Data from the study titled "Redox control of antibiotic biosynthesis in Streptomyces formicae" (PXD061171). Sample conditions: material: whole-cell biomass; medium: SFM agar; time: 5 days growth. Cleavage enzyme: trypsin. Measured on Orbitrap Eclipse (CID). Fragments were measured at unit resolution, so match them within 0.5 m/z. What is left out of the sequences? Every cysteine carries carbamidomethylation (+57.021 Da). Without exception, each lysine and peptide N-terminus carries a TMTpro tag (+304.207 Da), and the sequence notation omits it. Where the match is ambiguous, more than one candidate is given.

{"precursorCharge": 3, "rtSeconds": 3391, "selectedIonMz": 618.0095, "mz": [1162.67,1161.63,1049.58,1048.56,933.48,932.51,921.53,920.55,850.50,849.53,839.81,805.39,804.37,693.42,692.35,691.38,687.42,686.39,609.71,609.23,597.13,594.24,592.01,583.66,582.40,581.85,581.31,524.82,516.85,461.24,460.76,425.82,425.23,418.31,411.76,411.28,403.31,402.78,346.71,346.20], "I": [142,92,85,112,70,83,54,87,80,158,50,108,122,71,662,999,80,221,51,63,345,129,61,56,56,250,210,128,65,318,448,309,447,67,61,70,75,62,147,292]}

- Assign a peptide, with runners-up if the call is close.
  IGPNYAQLPPNHAR (prob. 0.99)

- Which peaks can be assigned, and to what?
  y6^2+: 346.20
y7^2+: 402.78
b1: 418.31
b5^2+: 425.23
b6^2+: 460.76
b7^2+: 524.82
b8^2+: 581.31
y10^2+: 583.66
y5: 594.24
b4: 686.39
b4 M+1: 687.42
y6: 691.38
y7 or b12^2+: 804.37
b5: 849.53
b5 M+1: 850.50
b6: 920.55
b6 M+1: 921.53
y8: 932.51
b7: 1048.56
b7 M+1: 1049.58
b8: 1161.63

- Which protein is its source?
  Catalase (KY5_5164c, A0A291QEZ8), residues 342 to 355.

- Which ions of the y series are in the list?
  y5, y6, y7, y8 and y10.